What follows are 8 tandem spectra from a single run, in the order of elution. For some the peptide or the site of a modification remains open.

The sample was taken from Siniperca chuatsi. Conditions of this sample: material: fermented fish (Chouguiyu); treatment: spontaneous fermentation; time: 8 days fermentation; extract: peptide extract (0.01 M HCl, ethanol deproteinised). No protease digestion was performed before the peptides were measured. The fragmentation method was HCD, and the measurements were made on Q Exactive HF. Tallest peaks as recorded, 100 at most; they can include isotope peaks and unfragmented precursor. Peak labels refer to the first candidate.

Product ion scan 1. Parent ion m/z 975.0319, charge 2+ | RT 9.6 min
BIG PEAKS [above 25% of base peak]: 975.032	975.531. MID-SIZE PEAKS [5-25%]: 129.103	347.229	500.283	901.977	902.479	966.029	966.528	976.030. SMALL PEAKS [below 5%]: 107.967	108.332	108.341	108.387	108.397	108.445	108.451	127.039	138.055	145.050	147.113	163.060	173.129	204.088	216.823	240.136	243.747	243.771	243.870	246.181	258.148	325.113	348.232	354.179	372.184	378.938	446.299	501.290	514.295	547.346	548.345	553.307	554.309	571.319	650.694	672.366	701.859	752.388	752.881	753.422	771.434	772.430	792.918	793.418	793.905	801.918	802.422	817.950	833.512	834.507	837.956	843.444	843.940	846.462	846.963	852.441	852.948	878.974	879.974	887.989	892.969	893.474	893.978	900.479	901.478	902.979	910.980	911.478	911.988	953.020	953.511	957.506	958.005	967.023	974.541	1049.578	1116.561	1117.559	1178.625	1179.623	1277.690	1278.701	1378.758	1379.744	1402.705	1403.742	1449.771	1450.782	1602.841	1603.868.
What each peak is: 147.113 y1; 246.181 y2; 347.229 y3; 446.299 y4; 547.346 y5; 833.512 y8; 1049.578 y10; 1178.625 y11; 1277.690 y12; 1378.758 y13; 1449.771 y14; 817.950 y16^2; 846.462 y17^2; 910.980 y18^2; 258.148 b2; 372.184 b4; 500.283 b5; 571.319 b6; 672.366 b7; 771.434 b8; 900.479 b9; 1116.561 b11; 1402.705 b14; 701.859 b14^2; 752.388 b15^2; 1602.841 b16; 801.918 b16^2; 852.441 b17^2; 901.977 b18^2; 129.103 y1-H2O; 837.956 y17-NH3^2; 240.136 b2-H2O; 354.179 b4-H2O; 553.307 b6-H2O; 753.422 b8-H2O; 792.918 b16-H2O^2; 843.444 b17-H2O^2; 892.969 b18-H2O^2; 966.029 precursor-H2O^2; 975.032 precursor^2; 348.232 y3+i; 501.290 b5+i; 548.345 y5+i; 554.309 b6-H2O+i; 772.430 b8+i; 793.418 b16-H2O^2+i; 802.422 b16^2+i; 843.940 b17-H2O^2+i; 846.963 y17^2+i; 852.948 b17^2+i; 893.474 b18-H2O^2+i; 893.978 b18-H2O^2+2i; 901.478 b9+i; 902.479 b18^2+i; 902.979 b18^2+2i; 911.478 y18^2+i; 911.988 y18^2+2i; 966.528 precursor-H2O^2+i; 967.023 precursor-H2O^2+2i; 975.531 precursor^2+i; 976.030 precursor^2+2i; 1117.559 b11+i; 1179.623 y11+i; 1278.701 y12+i; 1450.782 y14+i
Best candidate: KEGGKATVETDTGKTVTVK [almost certain, 99%]
Calculated mass: 1948.0477 Da
Measured neutral mass: 1948.049 Da

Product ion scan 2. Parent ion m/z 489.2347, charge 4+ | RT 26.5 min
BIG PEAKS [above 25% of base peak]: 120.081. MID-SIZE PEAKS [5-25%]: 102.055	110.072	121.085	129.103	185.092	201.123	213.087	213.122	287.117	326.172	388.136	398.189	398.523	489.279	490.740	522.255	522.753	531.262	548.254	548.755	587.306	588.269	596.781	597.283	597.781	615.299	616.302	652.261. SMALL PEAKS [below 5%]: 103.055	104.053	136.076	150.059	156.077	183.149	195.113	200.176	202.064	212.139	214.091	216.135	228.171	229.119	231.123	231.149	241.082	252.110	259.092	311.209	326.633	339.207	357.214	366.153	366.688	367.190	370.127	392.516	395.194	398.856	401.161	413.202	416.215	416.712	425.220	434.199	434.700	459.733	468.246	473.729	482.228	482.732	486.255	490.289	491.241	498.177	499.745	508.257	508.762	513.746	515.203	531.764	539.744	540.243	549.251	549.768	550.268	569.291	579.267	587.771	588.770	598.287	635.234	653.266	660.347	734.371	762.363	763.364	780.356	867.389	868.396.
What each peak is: 150.059 y1; 287.117 y2; 401.161 y3; 515.203 y4; 652.261 y5; 326.633 y5^2; 780.356 y6; 867.389 y7; 434.199 y7^2; 548.254 y9^2; 596.781 y10^2; 398.189 y10^3; 228.171 b2; 357.214 b3; 486.255 b4; 615.299 b5; 762.363 b6; 498.177 y4-NH3; 635.234 y5-NH3; 482.228 y8-NH3^2; 539.744 y9-NH3^2; 587.771 y10-H2O^2; 588.269 y10-NH3^2; 339.207 b3-H2O; 468.246 b4-H2O; 579.267 b10-NH3^2; 200.176 a2; 587.306 a5; 734.371 a6; 185.092 int PD-CO; 201.123 int LS; 213.087 int PD; 216.135 int SK; 229.119 int VE; 241.082 int EE-H2O; 252.110 int HN; 259.092 int EE; 326.172 int PDL; 366.153 int HNN; 370.127 int EEE-H2O; 388.136 int EEE; 413.202 int PDLS; 102.055 imm. E; 104.053 imm. M; 110.072 imm. H; 120.081 imm. F; 121.085 imm. F+i; 214.091 int PD+i; 398.523 y10^3+i; 398.856 y10^3+2i; 434.700 y7^2+i; 540.243 y9-NH3^2+i; 548.755 y9^2+i; 588.770 y10-NH3^2+i; 597.283 y10^2+i; 597.781 y10^2+2i; 598.287 y10^2+3i; 616.302 b5+i; 653.266 y5+i; 763.364 b6+i; 868.396 y7+i
Best candidate: KVEEEFPDLSKHNNHM [almost certain, 99%]
Calculated mass: 1952.9051 Da
Measured neutral mass: 1952.910 Da

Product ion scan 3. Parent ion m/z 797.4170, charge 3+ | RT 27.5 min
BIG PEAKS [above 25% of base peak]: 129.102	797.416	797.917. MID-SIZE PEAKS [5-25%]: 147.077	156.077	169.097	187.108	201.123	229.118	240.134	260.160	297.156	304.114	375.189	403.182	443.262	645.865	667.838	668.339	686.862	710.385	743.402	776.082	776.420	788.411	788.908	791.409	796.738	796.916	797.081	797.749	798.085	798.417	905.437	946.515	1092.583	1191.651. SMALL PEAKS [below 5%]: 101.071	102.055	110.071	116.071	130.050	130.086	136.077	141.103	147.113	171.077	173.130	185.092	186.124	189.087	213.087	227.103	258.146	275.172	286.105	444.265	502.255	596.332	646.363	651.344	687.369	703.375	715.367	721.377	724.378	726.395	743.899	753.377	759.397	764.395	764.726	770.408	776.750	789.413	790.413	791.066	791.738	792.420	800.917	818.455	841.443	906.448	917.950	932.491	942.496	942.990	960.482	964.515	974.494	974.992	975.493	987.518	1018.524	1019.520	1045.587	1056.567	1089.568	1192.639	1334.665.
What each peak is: 147.113 y1; 275.172 y2; 443.262 y4; 703.375 y6; 905.437 y8; 1018.524 y9; 1089.568 y10; 721.377 y19^3; 764.395 y20^3; 229.118 b2; 987.518 b8; 651.344 b11^2; 686.862 b12^2; 743.402 b13^2; 800.917 b14^2; 917.950 b16^2; 974.494 b17^2; 129.102 y1-H2O; 130.086 y1-NH3; 258.146 y2-NH3; 841.443 b7-NH3; 201.123 a2; 776.082 precursor-CH4SO^3; 797.416 precursor^3; 297.156 int PAQ; 101.071 imm. Q; 102.055 imm. E; 444.265 y4+i; 687.369 b12^2+i; 743.899 b13^2+i; 764.726 y20^3+i; 776.420 precursor-CH4SO^3+i; 776.750 precursor-CH4SO^3+2i; 797.749 precursor^3+i; 798.085 precursor^3+2i; 798.417 precursor^3+3i; 906.448 y8+i; 974.992 b17^2+i; 975.493 b17^2+2i; 1019.520 y9+i
Best candidate: VEMEKKLEKGEAIDSM[+15.9949]IPAQK [almost certain, 99%]
Calculated mass: 2389.2233 Da
Measured neutral mass: 2389.229 Da

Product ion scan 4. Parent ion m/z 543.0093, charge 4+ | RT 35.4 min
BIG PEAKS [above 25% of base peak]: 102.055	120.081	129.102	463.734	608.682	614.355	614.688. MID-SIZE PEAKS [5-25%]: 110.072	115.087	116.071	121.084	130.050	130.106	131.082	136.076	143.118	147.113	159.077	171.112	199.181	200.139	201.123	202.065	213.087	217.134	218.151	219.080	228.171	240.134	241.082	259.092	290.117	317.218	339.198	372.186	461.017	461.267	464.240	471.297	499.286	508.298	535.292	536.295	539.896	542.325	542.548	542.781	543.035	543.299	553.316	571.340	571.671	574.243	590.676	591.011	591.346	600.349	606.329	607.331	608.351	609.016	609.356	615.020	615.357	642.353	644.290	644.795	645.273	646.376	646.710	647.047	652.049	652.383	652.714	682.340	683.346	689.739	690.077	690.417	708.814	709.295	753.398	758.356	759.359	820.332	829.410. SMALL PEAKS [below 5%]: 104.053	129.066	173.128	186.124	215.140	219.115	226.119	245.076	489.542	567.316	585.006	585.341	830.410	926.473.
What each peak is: 218.151 y2; 317.218 y3; 535.292 y5; 606.329 y6; 753.398 y7; 200.139 b2; 372.186 b4; 574.243 b6; 644.290 b14^2; 708.814 b15^2; 201.123 y2-NH3; 542.325 y6-CH4SO; 240.134 b3-NH3; 120.081 b3-H2O^2; 290.117 int AAM[+15.9949]; 102.055 imm. E; 104.053 imm. M; 536.295 y5+i; 607.331 y6+i; 644.795 b14^2+i
Best candidate: KAGDSDGDGKIGADEFAAM[+15.9949]VKA [highly likely, 90%]
Calculated mass: 2168.0056 Da
Measured neutral mass: 2168.008 Da

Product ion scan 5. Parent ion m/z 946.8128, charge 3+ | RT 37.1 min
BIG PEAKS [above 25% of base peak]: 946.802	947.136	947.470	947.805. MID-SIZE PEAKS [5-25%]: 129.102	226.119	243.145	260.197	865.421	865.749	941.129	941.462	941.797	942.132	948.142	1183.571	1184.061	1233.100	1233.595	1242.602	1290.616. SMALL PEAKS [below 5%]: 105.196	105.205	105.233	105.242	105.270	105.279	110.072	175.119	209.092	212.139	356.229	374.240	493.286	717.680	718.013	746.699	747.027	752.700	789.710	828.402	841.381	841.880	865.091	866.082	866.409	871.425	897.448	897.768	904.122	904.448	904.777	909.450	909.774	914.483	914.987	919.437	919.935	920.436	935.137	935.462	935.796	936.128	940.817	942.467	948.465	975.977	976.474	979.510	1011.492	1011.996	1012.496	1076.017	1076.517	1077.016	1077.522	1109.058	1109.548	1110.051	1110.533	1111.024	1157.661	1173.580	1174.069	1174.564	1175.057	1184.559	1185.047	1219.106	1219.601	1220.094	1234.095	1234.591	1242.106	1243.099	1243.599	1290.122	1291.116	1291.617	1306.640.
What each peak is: 175.119 y1; 1157.661 y10; 914.483 y16^2; 1109.058 y19^2; 1173.580 y20^2; 1242.106 y21^2; 828.402 y21^3; 356.229 b3; 493.286 b4; 841.381 b14^2; 1233.100 y21-H2O^2; 940.817 precursor-H2O^3; 941.129 precursor-NH3^3; 110.072 imm. H; 841.880 b14^2+i; 914.987 y16^2+i; 941.462 precursor-NH3^3+i; 941.797 precursor-NH3^3+2i; 942.132 precursor-NH3^3+3i; 1233.595 y21-H2O^2+i; 1234.095 y21-H2O^2+2i; 1234.591 y21-H2O^2+3i; 1242.602 y21^2+i; 1243.099 y21^2+2i; 1243.599 y21^2+3i
Best candidate: KVQHEMEEAQERADIAESQVNKLR [highly likely, 90%]
Calculated mass: 2837.4090 Da
Measured neutral mass: 2837.417 Da

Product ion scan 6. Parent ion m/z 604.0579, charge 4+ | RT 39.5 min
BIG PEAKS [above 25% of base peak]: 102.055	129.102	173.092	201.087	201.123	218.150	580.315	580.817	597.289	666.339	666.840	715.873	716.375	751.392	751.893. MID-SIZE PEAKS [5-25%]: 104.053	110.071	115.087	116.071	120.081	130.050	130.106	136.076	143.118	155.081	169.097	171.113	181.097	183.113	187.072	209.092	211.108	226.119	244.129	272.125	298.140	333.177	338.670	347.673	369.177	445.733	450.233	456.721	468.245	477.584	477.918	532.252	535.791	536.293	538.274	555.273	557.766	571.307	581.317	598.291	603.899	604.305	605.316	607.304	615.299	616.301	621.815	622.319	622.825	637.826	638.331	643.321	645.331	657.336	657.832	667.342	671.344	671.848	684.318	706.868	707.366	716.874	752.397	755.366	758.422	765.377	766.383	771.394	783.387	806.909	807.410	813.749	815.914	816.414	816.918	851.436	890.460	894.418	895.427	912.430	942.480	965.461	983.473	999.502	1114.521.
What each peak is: 218.150 y2; 333.177 y3; 580.315 y9^2; 637.826 y10^2; 666.339 y11^2; 715.873 y12^2; 477.584 y12^3; 751.392 y13^2; 815.914 y14^2; 851.436 y15^2; 643.321 y17^3; 615.299 b5; 783.387 b7; 912.430 b8; 456.721 b8^2; 983.473 b9; 571.307 y9-H2O^2; 657.336 y11-H2O^2; 706.868 y12-H2O^2; 806.909 y14-H2O^2; 211.108 b2-H2O; 468.245 b4-H2O; 597.289 b5-H2O; 347.673 b6-H2O^2; 765.377 b7-H2O; 894.418 b8-H2O; 965.461 b9-H2O; 102.055 a1; 201.123 a2; 143.118 int AV-CO; 169.097 int PA; 171.113 int AV; 173.092 int AE-CO; 201.087 int AE; 244.129 int DK; 272.125 int AEA; 298.140 int EPA; 369.177 int PAEA; 477.918 y12^3+i; 580.817 y9^2+i; 581.317 y9^2+2i; 598.291 b5-H2O+i; 616.301 b5+i; 638.331 y10^2+i; 657.832 y11-H2O^2+i; 666.840 y11^2+i; 667.342 y11^2+2i; 707.366 y12-H2O^2+i; 716.375 y12^2+i; 716.874 y12^2+2i; 751.893 y13^2+i; 752.397 y13^2+2i; 766.383 b7-H2O+i; 807.410 y14-H2O^2+i; 816.414 y14^2+i; 816.918 y14^2+2i; 895.427 b8-H2O+i
Best candidate: EVKEEPAEAVGDWRKNIEDKA [almost certain, 99%]
Calculated mass: 2412.1921 Da
Measured neutral mass: 2412.202 Da

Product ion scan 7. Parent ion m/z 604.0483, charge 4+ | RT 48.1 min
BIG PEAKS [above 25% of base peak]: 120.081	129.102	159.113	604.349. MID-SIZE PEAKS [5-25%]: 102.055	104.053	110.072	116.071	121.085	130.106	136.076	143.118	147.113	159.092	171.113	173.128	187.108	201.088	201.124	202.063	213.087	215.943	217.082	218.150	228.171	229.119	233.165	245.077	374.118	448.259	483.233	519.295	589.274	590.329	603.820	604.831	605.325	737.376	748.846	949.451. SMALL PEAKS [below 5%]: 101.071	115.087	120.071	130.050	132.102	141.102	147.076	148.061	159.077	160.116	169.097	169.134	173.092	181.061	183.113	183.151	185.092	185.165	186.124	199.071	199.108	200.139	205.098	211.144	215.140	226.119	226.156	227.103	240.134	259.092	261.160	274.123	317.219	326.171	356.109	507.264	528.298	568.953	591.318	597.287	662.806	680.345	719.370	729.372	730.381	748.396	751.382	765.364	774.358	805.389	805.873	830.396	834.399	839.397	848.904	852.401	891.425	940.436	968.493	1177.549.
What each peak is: 218.150 y2; 317.219 y3; 159.113 y3^2; 448.259 y4; 519.295 y5; 590.329 y6; 261.160 b2; 719.370 b7; 834.399 b8; 891.425 b9; 200.139 y2-H2O; 201.124 y2-NH3; 839.397 y17-NH3^2; 186.124 b3-H2O^2; 765.364 b16-H2O^2; 233.165 a2; 274.123 int AAM; 102.055 imm. E; 104.053 imm. M; 120.081 imm. F; 121.085 imm. F+i
Best candidate: FLKAGDSDGDGKIGADEFAAMVKA [highly likely, 90%]
Calculated mass: 2412.1631 Da
Measured neutral mass: 2412.164 Da

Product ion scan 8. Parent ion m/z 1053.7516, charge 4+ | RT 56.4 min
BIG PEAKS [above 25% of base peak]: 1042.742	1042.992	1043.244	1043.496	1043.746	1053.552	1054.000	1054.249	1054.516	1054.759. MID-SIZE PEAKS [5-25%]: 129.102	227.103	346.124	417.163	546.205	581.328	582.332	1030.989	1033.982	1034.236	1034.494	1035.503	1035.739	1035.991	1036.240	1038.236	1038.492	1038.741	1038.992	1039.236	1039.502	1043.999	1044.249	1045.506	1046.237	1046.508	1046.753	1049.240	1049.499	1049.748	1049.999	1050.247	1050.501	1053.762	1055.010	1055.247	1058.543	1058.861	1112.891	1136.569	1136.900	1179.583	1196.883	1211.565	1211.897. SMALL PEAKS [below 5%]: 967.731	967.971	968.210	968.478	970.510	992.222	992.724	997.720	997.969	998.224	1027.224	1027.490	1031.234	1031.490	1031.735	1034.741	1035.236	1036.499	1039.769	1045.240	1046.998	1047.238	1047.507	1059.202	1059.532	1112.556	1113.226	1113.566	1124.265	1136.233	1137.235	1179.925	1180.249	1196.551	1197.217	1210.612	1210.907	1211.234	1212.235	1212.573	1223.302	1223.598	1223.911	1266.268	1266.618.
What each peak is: none made
Best candidate: no reliable match
Measured neutral mass: 4210.977 Da